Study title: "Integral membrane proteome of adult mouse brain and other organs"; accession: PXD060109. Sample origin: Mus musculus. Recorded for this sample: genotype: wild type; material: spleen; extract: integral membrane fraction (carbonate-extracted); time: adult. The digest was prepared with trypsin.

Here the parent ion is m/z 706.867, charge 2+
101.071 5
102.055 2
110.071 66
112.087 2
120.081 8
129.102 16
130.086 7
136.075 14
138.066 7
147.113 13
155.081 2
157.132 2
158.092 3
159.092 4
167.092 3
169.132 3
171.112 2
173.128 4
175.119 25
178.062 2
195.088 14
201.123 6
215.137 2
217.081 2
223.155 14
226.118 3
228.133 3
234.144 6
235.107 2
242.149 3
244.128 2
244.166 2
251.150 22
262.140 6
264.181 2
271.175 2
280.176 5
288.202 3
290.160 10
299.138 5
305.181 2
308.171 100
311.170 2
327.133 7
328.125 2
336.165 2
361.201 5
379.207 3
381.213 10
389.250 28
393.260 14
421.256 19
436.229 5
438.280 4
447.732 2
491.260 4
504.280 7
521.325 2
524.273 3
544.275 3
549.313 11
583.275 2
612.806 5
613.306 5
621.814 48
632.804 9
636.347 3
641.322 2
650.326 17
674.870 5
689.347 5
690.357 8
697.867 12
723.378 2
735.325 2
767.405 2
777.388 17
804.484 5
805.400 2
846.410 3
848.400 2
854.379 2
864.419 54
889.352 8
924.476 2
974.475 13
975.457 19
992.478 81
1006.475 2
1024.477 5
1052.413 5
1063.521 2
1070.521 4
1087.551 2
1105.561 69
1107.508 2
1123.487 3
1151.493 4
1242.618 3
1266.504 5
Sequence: LGHLQSSWDTLR
Reliability: very high
PTMs: none | Cleavages seen: 11 of 11 | Source protein: Spectrin beta chain, erythrocytic (Sptb, P15508) | Organism: Mus musculus | Order not fixed by the main ion series: none
Peak annotations:
ion	m/z
y1 +R	175.119
y2 +L	288.202
y3 +T	389.250
y4 +D	504.280
y5 +W	690.357
y6 +S	777.388
y7 +S	864.419
y8 +Q	992.478
y9 +L	1105.561
y10 +H	1242.618
y10++	621.814
y11++ +G	650.326
b2 +LG	171.112
b3 +H	308.171
b4 +L	421.256
b5 +Q	549.313
b6 +S	636.347
b7 +S	723.378
b9 +WD	1024.477
y1-NH3	158.092
y2-NH3	271.175
y7-H2O	846.410
y8-H2O	974.475
y8-NH3	975.457
y9-H2O	1087.551
y9-H2O++	544.275
y10-H2O++	612.806
y10-NH3++	613.306
y11-H2O++	641.322
b3-H2O	290.160
b9-H2O	1006.475
a3	280.176
a4	393.260
precursor-H2O++	697.867
int GH-CO	167.092
int GH	195.088
int TL	215.137
int DT	217.081
int HL-CO	223.155
int LQ	242.149
int HL	251.150
int HLQ	379.207
int GHLQ	436.229
immonium Q	101.071
immonium H	110.071
immonium R-NH3	112.087
immonium W	159.092